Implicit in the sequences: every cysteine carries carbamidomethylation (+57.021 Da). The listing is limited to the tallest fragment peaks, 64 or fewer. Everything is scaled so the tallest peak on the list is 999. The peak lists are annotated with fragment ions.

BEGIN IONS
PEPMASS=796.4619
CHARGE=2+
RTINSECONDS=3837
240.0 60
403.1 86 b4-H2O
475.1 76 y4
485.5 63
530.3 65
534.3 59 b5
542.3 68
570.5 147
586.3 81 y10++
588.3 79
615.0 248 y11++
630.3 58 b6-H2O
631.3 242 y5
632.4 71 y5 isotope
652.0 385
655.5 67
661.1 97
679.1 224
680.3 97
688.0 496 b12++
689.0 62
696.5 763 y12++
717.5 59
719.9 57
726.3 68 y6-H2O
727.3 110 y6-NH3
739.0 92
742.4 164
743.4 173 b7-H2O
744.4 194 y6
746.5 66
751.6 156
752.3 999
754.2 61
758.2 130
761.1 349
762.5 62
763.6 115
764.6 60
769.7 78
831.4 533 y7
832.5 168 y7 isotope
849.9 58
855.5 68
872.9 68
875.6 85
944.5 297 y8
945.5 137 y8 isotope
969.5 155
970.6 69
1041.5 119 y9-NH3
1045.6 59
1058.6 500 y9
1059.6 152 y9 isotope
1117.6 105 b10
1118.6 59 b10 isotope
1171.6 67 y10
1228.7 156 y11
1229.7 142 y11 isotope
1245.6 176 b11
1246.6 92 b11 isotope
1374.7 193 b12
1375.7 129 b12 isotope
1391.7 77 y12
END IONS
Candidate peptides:
#1 SLYGLNLSLRKEKA, probability 99%
Mods: none
Elemental formula: C71H122N20O21
Cleavages seen: 11 of 13
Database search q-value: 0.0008
From protein: Fatty acid synthase subunit beta (fas1, Q9UUG0)
Residues: 381-394
Organism: Schizosaccharomyces pombe
Residues the ladder does not order: S1-L2, K13-A14

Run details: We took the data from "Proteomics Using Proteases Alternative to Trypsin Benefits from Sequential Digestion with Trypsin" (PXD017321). The sample derives from Schizosaccharomyces pombe OY26. Sample conditions: strain: oy26; material: whole cell lysate; extract: in-gel digest with AspN. The digesting enzyme was Asp-N. Instrument: LTQ Orbitrap Elite, CID. Fragments were measured at unit resolution, so match them within 0.5 m/z.